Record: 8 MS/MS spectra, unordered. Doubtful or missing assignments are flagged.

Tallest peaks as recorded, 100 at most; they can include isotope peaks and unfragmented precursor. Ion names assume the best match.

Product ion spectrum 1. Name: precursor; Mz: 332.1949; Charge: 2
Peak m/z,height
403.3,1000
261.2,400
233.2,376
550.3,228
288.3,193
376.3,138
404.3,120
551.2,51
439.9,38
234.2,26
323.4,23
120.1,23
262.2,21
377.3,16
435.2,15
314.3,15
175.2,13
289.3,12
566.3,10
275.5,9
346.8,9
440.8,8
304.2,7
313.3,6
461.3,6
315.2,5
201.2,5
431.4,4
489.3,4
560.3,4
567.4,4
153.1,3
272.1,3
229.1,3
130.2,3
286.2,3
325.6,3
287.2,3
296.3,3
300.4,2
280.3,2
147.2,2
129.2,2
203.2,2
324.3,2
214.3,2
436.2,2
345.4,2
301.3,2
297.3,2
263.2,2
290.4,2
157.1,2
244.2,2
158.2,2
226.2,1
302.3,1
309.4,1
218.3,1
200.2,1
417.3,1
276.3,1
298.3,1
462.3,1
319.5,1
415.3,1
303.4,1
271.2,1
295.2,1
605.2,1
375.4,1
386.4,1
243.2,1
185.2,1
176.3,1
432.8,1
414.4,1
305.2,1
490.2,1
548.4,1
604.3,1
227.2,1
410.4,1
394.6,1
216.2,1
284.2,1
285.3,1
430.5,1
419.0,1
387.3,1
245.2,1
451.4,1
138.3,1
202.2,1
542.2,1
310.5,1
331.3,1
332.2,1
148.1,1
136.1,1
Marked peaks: no assignments
Best candidate: unidentified

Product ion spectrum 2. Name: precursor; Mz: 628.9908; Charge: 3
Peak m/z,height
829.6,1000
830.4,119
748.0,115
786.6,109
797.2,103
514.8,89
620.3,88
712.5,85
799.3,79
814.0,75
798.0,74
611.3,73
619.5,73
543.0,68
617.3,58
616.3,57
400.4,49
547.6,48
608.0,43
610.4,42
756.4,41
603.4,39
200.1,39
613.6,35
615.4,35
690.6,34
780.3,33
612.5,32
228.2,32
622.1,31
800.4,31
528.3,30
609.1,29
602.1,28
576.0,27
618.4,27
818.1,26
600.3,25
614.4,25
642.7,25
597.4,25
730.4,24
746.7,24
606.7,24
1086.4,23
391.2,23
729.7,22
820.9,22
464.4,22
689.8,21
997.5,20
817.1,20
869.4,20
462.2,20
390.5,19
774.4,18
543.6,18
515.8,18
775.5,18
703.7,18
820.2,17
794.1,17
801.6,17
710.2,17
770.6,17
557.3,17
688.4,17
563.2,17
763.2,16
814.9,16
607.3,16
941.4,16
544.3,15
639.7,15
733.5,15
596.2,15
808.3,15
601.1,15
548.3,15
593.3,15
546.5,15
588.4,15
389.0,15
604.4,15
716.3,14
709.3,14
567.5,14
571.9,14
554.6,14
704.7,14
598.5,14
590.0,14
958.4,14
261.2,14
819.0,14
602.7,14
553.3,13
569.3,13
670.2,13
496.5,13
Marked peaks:
200.1 → y2-H2O
615.4 → b6
756.4 → y9-NH3
Best candidate: ETSAPEKSPKGATGATGPAK (25%)

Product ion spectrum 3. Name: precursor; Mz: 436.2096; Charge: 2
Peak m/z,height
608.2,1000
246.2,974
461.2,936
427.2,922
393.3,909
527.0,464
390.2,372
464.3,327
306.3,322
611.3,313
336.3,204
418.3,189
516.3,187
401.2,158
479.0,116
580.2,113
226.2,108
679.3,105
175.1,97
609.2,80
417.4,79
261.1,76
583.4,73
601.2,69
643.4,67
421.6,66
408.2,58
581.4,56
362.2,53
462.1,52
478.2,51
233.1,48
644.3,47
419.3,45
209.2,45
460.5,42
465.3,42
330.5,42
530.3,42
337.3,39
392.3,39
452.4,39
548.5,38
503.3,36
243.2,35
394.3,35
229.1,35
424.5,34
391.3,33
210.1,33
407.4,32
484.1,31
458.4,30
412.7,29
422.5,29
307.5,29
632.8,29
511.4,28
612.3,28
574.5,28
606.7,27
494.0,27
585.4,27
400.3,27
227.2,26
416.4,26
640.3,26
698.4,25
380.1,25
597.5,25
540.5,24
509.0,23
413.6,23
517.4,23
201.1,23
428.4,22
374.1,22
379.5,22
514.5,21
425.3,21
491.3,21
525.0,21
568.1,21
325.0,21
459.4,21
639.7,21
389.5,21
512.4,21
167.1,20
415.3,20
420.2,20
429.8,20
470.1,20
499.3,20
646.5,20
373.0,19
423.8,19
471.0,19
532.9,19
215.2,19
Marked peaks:
175.1 → y1
233.1 → a2
243.2 → b2-H2O
246.2 → y2
261.1 → b2
306.3 → y5^2
390.2 → b3-H2O
391.3 → b3-H2O 13C
393.3 → y3
394.3 → y3 13C
408.2 → b3
427.2 → parent-H2O^2
461.2 → b4-H2O
462.1 → b4-H2O 13C
464.3 → y4
465.3 → y4 13C
611.3 → y5
612.3 → y5 13C
679.3 → b6-H2O
Best candidate: EMFAFAR (70%)

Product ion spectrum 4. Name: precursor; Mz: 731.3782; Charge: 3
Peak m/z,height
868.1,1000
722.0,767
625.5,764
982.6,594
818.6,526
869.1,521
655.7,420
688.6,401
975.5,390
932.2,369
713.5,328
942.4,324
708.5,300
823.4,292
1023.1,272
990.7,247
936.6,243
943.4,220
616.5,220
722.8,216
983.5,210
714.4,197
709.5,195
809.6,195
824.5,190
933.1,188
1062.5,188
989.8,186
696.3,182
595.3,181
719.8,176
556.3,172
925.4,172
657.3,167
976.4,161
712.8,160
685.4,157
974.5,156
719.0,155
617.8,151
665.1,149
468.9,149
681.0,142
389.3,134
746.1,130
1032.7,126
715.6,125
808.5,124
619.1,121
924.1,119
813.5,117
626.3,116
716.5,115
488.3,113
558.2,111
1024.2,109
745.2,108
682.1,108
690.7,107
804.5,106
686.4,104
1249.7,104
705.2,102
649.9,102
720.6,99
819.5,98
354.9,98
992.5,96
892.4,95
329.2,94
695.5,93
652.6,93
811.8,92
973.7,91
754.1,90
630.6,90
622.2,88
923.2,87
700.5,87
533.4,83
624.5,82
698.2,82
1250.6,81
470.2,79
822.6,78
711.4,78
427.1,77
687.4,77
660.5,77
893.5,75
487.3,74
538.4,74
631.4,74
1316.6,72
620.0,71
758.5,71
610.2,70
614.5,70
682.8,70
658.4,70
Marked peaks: no assignments
Best candidate: no reliable match

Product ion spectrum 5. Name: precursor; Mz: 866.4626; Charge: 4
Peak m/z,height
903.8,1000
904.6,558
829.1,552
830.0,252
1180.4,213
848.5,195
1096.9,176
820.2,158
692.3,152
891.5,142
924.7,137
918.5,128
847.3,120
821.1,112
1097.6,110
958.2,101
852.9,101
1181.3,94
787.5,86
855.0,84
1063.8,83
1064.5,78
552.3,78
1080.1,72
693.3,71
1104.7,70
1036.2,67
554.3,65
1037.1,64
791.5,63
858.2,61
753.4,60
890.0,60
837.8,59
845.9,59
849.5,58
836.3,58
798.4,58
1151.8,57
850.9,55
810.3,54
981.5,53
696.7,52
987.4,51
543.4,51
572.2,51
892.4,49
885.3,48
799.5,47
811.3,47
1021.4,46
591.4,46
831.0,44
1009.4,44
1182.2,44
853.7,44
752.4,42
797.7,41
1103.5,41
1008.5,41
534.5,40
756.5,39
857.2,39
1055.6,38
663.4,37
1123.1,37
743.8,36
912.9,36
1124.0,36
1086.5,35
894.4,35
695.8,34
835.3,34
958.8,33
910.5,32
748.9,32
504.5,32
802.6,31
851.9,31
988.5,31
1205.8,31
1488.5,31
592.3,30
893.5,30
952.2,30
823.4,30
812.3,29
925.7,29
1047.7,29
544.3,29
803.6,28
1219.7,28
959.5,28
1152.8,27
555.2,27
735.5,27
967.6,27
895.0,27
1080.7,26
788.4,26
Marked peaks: no assignments
Best candidate: none found

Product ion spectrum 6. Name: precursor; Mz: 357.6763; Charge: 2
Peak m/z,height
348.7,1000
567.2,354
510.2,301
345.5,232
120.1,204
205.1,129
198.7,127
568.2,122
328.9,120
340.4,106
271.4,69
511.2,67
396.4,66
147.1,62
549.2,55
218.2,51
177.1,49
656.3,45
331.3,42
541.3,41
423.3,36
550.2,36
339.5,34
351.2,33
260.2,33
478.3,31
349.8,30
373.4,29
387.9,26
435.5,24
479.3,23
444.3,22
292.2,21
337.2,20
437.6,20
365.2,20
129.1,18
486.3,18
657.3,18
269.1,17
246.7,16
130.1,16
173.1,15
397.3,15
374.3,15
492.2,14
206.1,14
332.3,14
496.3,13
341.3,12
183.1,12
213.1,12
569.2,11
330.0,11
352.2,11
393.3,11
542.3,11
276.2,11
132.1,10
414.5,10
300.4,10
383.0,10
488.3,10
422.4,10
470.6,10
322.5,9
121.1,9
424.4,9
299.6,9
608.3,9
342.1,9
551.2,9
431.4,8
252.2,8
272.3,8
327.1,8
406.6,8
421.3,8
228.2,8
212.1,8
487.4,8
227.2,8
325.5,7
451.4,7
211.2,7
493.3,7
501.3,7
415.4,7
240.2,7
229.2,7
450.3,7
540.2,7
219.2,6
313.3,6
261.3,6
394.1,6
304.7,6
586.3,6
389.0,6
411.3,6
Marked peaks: no assignments
Best candidate: unknown

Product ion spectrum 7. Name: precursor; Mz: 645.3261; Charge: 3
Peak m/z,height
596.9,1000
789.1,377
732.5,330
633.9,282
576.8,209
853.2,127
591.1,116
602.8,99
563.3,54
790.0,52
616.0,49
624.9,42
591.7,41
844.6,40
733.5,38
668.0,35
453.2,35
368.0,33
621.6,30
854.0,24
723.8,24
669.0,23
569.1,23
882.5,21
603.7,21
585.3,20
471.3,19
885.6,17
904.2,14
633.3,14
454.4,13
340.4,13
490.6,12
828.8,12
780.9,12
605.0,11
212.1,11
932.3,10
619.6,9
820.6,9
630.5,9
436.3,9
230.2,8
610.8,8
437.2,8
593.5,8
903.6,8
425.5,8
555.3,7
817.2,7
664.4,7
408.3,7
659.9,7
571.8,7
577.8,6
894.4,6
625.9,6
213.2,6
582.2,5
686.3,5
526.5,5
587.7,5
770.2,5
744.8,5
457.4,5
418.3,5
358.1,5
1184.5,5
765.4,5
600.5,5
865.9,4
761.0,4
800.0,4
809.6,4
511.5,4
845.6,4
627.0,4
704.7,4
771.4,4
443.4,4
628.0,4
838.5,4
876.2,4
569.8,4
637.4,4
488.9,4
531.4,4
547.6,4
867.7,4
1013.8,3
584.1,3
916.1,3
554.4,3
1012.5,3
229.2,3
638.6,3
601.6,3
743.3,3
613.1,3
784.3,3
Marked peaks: no assignments
Best candidate: unidentified

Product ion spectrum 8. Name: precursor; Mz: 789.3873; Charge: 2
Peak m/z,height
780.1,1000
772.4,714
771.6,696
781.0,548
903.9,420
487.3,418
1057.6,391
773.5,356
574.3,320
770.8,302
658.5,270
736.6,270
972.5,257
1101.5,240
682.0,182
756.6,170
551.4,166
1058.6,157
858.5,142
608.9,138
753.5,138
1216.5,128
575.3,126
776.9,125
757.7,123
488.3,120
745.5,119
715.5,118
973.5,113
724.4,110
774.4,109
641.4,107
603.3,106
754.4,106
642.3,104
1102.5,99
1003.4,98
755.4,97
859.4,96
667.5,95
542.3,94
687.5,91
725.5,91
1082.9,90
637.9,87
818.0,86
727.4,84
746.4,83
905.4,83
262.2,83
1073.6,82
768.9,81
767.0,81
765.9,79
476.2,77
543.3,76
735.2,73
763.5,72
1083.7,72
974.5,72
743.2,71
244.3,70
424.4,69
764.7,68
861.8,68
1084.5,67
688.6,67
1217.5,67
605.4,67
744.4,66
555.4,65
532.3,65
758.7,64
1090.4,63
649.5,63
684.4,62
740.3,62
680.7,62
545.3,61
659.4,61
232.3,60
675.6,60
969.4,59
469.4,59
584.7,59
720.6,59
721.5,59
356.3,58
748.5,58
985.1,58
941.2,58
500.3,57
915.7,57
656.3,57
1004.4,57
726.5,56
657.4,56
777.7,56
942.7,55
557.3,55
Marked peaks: no assignments
Best candidate: no peptide assigned

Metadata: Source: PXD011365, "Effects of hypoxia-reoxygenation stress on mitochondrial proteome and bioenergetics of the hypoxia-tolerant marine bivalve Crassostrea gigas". Organism: Magallana gigas. Recorded for this sample: material: gill mitochondria; extract: phosphoprotein-enriched mitochondrial proteins. Protease for the digest: trypsin. MS2 resolution: low (0.5 m/z tolerance).